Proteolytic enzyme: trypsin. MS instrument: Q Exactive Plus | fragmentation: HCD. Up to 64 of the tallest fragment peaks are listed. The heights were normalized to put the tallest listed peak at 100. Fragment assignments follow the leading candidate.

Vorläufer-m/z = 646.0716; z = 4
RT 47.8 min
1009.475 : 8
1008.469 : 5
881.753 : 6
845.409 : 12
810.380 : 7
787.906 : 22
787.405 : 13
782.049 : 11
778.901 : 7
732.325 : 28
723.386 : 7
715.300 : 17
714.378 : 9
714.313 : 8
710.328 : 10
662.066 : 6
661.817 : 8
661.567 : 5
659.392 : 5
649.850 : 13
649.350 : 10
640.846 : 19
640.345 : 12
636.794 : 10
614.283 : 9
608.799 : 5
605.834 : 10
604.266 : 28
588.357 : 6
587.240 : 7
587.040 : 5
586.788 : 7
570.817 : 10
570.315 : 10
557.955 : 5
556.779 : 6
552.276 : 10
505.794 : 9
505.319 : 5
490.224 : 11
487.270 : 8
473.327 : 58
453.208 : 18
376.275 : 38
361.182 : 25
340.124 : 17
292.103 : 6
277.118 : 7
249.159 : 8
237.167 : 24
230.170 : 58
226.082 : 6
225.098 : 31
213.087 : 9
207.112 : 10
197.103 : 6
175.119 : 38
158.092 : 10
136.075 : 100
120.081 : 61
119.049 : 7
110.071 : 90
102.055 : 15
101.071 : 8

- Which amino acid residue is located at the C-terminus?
  Arginine, i.e. R.

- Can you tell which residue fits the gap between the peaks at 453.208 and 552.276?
  Subtraction gives 99.068, which matches the residue mass of valine (V) (99.068).

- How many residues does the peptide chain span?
  A total of 20 residues.

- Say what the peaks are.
  175.119,y1
361.182,y3
490.224,y4
604.266,y5
732.325,y6
845.409,y7
1008.469,y8
225.098,b2
340.124,b3
453.208,b4
552.276,b5
505.794,b7^2
570.315,b8^2
605.834,b9^2
649.350,b10^2
787.405,b12^2
158.092,y1-17
587.240,y5-17
714.313,y6-18
715.300,y6-17
640.345,b10-18^2
197.103,a2
277.118,int. FE
588.357,int. TK[TMT6plex]E
659.392,int. TK[TMT6plex]EA
101.071,Imm-Q
102.055,Imm-E
110.071,Imm-H
120.081,Imm-F
136.075,Imm-Y
230.170,tag ion
570.817,b8^2 M+1
640.846,b10-18^2 M+1
649.850,b10^2 M+1
787.906,b12^2 M+1

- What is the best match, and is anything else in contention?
    HSDLVTK[TMT6plex]EASFEYLQNEGER [0.99]

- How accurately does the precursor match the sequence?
  With a calculated m/z of 646.0738, the error comes to -3.3 ppm.

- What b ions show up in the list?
  b2, b3, b4, b5, b7, b8, b9, b10 and b12.